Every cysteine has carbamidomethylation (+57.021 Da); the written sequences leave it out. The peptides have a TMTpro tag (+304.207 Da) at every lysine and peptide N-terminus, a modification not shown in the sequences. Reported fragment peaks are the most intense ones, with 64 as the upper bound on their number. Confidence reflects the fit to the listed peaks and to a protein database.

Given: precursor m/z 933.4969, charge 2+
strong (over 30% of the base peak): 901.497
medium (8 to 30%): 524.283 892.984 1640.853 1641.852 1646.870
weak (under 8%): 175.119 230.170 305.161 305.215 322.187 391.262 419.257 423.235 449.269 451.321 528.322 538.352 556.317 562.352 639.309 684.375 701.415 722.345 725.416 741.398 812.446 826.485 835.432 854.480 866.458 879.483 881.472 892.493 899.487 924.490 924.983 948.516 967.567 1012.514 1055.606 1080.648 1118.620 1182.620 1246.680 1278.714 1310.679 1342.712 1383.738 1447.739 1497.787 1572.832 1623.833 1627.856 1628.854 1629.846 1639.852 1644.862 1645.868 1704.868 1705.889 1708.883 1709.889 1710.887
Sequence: NHQGLLLM[Oxidation]DTTFR [high]
Precursor error: +0.1 ppm; Bonds covered: 12 of 12; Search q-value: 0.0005; Measured neutral mass: 1864.979 Da
Explained peaks: 175.119 [y1 +R], 322.187 [y2 +F], 423.235 [y3 +T], 524.283 [y4 +T], 639.309 [y5 +D], 1012.514 [y8 +LLM[Oxidation]], 1182.620 [y10 +GL], 1310.679 [y11 +Q], 1447.739 [y12 +H], 419.257 [b1 +N], 556.317 [b2 +H], 684.375 [b3 +Q], 741.398 [b4 +G], 854.480 [b5 +L], 967.567 [b6 +L], 1080.648 [b7 +L], 1342.712 [b9 +M[Oxidation]D], 305.161 [y2-NH3], 722.345 [y6-CH4SO], 835.432 [y7-CH4SO], 948.516 [y8-CH4SO], 1118.620 [y10-CH4SO], 1246.680 [y11-CH4SO], 1383.738 [y12-CH4SO], 1278.714 [b9-CH4SO], 391.262 [a1], 528.322 [a2], 826.485 [a5], 901.497 [precursor-CH4SO²⁺], 924.490 [precursor-H2O²⁺], 924.983 [precursor-NH3²⁺], 305.215 [cleaved tag]
Another precursor seems to contribute: GSIYSSPGLYSK (2+, m/z 934.03): 449.269 [b2], 451.321 [y1], 538.352 [y2], 562.352 [b3], 701.415 [y3], 725.416 [b4], 812.446 [b5], 1055.606 [y7]

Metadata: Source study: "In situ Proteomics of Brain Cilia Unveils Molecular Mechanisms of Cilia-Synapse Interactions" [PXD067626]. The biological source of the sample is Mus musculus. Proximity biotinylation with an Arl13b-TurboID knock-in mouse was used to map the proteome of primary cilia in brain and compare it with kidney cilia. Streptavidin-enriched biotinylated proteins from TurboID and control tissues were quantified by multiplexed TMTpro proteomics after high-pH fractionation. Experimental condition: extract: streptavidin-enriched biotinylated proteins; fraction: fraction 9. Peptides were generated by digestion with trypsin. The data were collected using HCD fragmentation.